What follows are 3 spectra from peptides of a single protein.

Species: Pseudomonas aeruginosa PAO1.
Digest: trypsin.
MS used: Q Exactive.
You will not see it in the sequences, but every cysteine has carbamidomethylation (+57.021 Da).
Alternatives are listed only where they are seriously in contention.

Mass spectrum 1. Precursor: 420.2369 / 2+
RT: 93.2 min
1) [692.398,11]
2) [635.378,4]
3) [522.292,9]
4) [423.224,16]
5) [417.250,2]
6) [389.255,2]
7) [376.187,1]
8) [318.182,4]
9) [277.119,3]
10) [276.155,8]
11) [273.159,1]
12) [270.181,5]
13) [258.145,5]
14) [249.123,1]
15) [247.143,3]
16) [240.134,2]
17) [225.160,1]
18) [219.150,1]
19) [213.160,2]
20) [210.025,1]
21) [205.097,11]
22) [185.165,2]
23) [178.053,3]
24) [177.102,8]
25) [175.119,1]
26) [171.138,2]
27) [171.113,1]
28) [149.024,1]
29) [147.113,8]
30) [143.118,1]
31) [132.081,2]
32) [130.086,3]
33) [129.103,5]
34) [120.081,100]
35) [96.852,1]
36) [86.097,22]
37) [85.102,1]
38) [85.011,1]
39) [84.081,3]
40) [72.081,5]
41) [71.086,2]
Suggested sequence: FGLVFEK (99%)
Fragment assignments:
* 72.081 = imm(V)
* 84.081 = imm(K-NH3)
* 86.097 = imm(L/I)
* 120.081 = imm(F)
* 129.103 = y1-H2O
* 130.086 = y1-NH3
* 143.118 = int. GL-CO
* 147.113 = y1
* 171.113 = int. GL
* 177.102 = a2
* 185.165 = int. LV-CO
* 205.097 = b2
* 213.160 = int. LV
* 219.150 = int. VF-CO
* 247.143 = int. VF
* 249.123 = int. FE-CO
* 258.145 = y2-H2O
* 270.181 = int. GLV
* 276.155 = y2
* 277.119 = int. FE
* 318.182 = b3
* 376.187 = int. VFE
* 389.255 = a4
* 417.250 = b4
* 423.224 = y3
* 522.292 = y4
* 635.378 = y5
* 692.398 = y6

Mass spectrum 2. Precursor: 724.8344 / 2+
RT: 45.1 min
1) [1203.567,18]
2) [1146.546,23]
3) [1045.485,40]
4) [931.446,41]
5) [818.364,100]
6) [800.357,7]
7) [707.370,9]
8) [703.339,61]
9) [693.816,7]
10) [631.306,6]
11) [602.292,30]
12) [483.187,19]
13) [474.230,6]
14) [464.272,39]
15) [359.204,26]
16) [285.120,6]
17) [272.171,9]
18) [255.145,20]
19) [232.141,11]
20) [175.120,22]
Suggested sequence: SGTGTNLDTGADSPR (99%)
Fragment assignments:
* 175.120 = y1
* 255.145 = y2-NH3
* 272.171 = y2
* 285.120 = b4-H2O
* 359.204 = y3
* 474.230 = y4
* 602.292 = y6
* 631.306 = b7
* 703.339 = y7
* 800.357 = y8-H2O
* 818.364 = y8
* 931.446 = y9
* 1045.485 = y10
* 1146.546 = y11
* 1203.567 = y12

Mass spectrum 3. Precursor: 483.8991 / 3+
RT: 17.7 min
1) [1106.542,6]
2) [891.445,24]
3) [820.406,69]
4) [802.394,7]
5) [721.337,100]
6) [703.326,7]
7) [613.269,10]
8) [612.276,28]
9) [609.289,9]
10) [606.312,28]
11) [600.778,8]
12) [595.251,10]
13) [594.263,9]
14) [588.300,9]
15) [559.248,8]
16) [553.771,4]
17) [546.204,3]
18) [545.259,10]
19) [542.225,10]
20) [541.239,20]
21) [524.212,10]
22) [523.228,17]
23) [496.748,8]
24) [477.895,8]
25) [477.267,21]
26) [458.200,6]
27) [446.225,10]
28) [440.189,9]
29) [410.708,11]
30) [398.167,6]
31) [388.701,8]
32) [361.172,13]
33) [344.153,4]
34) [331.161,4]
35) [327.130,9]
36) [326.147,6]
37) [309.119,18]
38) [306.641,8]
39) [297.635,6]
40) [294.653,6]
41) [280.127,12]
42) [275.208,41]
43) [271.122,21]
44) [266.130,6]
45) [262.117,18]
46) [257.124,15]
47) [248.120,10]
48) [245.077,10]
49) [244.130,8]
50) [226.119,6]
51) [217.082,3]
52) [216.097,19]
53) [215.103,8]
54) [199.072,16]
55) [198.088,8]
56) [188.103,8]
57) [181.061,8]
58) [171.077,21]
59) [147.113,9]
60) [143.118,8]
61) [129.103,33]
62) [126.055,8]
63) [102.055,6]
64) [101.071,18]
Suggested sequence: QSQNTAVDESDKK (99%)
Fragment assignments:
* 101.071 = a1
* 102.055 = imm(E)
* 129.103 = y1-H2O
* 147.113 = y1
* 188.103 = a2
* 198.088 = b2-H2O
* 199.072 = b2-NH3
* 215.103 = int. VD
* 216.097 = b2
* 217.082 = int. ES
* 244.130 = int. DK
* 245.077 = int. DE
* 275.208 = y2
* 294.653 = y5-H2O++
* 326.147 = b3-H2O
* 327.130 = b3-NH3
* 331.161 = int. SDK
* 344.153 = b3
* 361.172 = y6++
* 410.708 = y7++
* 440.189 = b4-H2O
* 446.225 = y8++
* 458.200 = b4
* 477.267 = y4
* 477.895 = p-H2O+++
* 496.748 = y9++
* 541.239 = b5-H2O
* 542.225 = b5-NH3
* 545.259 = y10-NH3++
* 553.771 = y10++
* 559.248 = b5
* 588.300 = y5-H2O
* 606.312 = y5
* 609.289 = y11-NH3++
* 612.276 = b6-H2O
* 703.326 = y6-H2O
* 721.337 = y6
* 802.394 = y7-H2O
* 820.406 = y7
* 891.445 = y8
* 1106.542 = y10

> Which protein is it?
Heme/hemoglobin uptake outer membrane receptor PhuR (phuR, Q9HV88).

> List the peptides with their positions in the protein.
FGLVFEK (255-261), SGTGTNLDTGADSPR (399-413), QSQNTAVDESDKK (470-482).

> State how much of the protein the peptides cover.
5% (35 of 764 residues).